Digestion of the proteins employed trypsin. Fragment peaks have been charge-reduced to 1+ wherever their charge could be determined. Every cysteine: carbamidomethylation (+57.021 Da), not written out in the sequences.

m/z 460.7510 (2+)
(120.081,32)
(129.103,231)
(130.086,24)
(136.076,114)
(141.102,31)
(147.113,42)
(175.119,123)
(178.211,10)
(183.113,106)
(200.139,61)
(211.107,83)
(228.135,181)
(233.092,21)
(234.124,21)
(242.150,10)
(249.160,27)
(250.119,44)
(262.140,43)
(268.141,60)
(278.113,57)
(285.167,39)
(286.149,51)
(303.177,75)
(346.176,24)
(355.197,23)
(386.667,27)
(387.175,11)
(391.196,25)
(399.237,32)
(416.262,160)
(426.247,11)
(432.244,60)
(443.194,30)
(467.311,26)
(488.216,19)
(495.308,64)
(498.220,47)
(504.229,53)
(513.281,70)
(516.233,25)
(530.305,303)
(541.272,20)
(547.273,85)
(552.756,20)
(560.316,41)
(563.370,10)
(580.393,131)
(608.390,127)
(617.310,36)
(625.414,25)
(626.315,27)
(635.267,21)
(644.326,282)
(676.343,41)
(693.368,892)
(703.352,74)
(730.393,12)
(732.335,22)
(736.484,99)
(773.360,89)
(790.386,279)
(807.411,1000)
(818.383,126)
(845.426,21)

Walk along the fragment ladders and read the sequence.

The precursor at m/z 460.7510, charge 2+, has a neutral mass of 919.487 Da.

Start at 19.018 (water plus a proton) and follow the y series from the C-terminus:
y1 175.119: +156.101 = R
y2 303.177: +128.058 = Q
y3 416.262: +113.085 = L/I
y4 530.305: +114.043 = N
y5 693.368: +163.063 = Y
y6 807.411: +114.043 = N
What remains between the final y ion and the whole peptide (MH+)? 113.08 = L/I

b ladder (N-terminus first), start = proton (1.007):
b2 228.135: +227.128 = a gap that may be A + R, or L/I + N, or Q + V (this step gives no order)
b3 391.196: +163.061 = Y

The matched peptide is INYNLQR, calculated mass 919.488 Da. Telling L from I takes more than these masses.

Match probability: 99%
Peak assignments: 136.076: immonium Y, 175.119: y1, 200.139: a2, 211.107: b2-NH3, 228.135: b2, 242.150: internal LQ, 250.119: internal NY-CO, 278.113: internal NY, 285.167: y2-H2O, 286.149: y2-NH3, 303.177: y2, 391.196: b3, 399.237: y3-NH3, 416.262: y3, 488.216: b4-NH3, 513.281: y4-NH3, 530.305: y4, 676.343: y5-NH3, 693.368: y5, 790.386: y6-NH3, 807.411: y6